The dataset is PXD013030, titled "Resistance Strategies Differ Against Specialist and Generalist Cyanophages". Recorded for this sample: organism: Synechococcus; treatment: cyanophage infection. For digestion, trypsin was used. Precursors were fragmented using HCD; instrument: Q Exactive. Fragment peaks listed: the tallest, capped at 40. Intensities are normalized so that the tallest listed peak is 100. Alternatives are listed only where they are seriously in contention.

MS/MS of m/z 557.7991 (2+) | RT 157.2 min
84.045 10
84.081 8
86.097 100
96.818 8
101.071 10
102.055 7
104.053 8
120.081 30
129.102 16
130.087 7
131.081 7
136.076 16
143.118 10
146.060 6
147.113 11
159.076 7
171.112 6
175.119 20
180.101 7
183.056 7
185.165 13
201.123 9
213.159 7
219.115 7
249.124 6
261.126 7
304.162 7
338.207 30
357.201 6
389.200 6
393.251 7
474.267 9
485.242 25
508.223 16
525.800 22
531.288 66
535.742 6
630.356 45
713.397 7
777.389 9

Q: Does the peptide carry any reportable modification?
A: Yes. To be listed: cyclisation to pyroglutamate on the N-terminus and oxidation on M4.

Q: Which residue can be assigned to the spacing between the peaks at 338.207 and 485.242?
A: Taking the difference yields 147.035, in agreement with methionine (M) with oxidation, residue mass 147.035.

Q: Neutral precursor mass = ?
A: 1113.584 Da, calculated as (m/z − 1.00728) × 2.

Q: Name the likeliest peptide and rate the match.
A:
  (-17.03)-QLLM(+15.99)VGGIER (99%)

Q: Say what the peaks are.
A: 86.10 Imm-L/I; 531.29 y_5; 630.36 y_6; 338.21 b_3; 485.24 b_4; 525.80 precursor-64(2+); 175.12 y_1; 84.05 a_1; 143.12 int(GI-28); 101.07 Imm-Q; 777.39 y_7; 474.27 y_4; 104.05 Imm-M; 304.16 y_2; 261.13 int(LM(+15.99)); 713.40 y_7-64; 102.06 Imm-E; 389.20 y_7(2+); 171.11 int(GI); 357.20 y_7-64(2+)

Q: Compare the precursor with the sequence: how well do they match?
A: Error -1.4 ppm vs. calculated m/z 557.7999.